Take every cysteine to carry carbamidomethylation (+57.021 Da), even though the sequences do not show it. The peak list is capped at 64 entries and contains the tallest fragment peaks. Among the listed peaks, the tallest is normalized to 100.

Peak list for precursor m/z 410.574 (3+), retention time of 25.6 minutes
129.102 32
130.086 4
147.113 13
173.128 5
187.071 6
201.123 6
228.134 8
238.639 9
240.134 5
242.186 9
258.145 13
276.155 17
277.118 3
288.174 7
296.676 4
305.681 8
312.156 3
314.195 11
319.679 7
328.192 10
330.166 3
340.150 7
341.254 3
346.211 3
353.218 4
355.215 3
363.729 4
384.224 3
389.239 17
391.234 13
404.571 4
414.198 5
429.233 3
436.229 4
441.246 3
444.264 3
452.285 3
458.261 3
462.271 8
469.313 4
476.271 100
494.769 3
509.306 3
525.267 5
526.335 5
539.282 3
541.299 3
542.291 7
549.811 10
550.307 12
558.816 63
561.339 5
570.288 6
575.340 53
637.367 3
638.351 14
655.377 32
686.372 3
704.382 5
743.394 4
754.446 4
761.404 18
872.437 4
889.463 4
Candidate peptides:
- LKVQGEVSLEK (99%)
Calculated monoisotopic mass: 1228.7027 Da
Cleavages seen: 10 of 10
Precursor neutral mass: 1228.700 Da
Peak labels: y1-H2O at 129.102; y1-NH3 at 130.086; y1 at 147.113; SL-CO internal at 173.128; GE internal at 187.071; SL internal at 201.123; VQ internal at 228.134; y4 2+ at 238.639; b2 at 242.186; y2-H2O at 258.145; y2 at 276.155; y5 2+ at 288.174; SLE-H2O internal at 312.156; b6-NH3 2+ at 319.679; b6 2+ at 328.192; SLE internal at 330.166; b3 at 341.254; y3 at 389.239; precursor-H2O 3+ at 404.571; VQGE internal at 414.198; EVSL internal at 429.233; y8-H2O 2+ at 436.229; b4-NH3 at 452.285; y4-H2O at 458.261; b4 at 469.313; y4 at 476.271; y9 2+ at 494.769; b5-NH3 at 509.306; b5 at 526.335; y10-H2O 2+ at 549.811; y10-NH3 2+ at 550.307; y10 2+ at 558.816; y5 at 575.340; b6-H2O at 637.367; b6-NH3 at 638.351; b6 at 655.377; y6-H2O at 686.372; y6 at 704.382; y7-H2O at 743.394; b7 at 754.446; y7 at 761.404; y8-NH3 at 872.437; y8 at 889.463

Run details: Conditions of this sample: run type: standard. The fragments were produced by HCD. Sample: chemically synthesised peptides.